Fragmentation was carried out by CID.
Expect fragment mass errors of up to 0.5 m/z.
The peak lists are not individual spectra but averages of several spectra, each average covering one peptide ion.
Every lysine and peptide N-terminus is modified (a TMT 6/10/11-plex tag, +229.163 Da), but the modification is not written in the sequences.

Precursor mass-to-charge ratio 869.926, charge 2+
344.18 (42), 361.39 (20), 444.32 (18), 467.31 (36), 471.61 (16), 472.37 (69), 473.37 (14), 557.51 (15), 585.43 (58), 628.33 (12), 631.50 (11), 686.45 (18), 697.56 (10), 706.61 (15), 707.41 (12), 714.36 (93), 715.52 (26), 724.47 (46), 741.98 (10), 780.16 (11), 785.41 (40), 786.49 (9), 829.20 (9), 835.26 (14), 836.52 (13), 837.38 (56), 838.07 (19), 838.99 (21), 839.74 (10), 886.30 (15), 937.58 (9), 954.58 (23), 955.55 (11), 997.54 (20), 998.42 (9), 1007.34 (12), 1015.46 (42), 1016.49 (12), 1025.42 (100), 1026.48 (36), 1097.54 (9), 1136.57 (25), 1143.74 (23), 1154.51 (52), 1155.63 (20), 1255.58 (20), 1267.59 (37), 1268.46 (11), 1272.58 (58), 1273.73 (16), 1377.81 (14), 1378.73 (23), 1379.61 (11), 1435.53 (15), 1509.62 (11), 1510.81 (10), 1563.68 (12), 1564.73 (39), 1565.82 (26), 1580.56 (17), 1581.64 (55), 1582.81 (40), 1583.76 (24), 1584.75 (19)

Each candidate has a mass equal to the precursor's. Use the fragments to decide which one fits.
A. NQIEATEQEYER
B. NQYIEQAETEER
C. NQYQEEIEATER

Which one? A, NQIEATEQEYER.

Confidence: secure, 99%
Peak assignments: y3 at 467.31, y5 at 724.47, y7 at 954.58, y8 at 1025.42, y9 at 1154.51, y10 at 1267.59, b1 at 344.18, b2 at 472.37, b3 at 585.43, b4 at 714.36, b5 at 785.41, b6 at 886.30, b7 at 1015.46, b8 at 1143.74, b9 at 1272.58, b10 at 1435.53, b11 at 1564.73, y9-H2O at 1136.57, b4-NH3 at 697.56, b7-H2O at 997.54, b9-NH3 at 1255.58, a2 at 444.32, a3 at 557.51, a4 at 686.45, b2 M+1 at 473.37, b4 M+1 at 715.52, b5 M+1 at 786.49, y7 M+1 at 955.55, b7-H2O M+1 at 998.42, b7 M+1 at 1016.49, y8 M+1 at 1026.48, y9 M+1 at 1155.63, y10 M+1 at 1268.46, b9 M+1 at 1273.73, b11 M+1 at 1565.82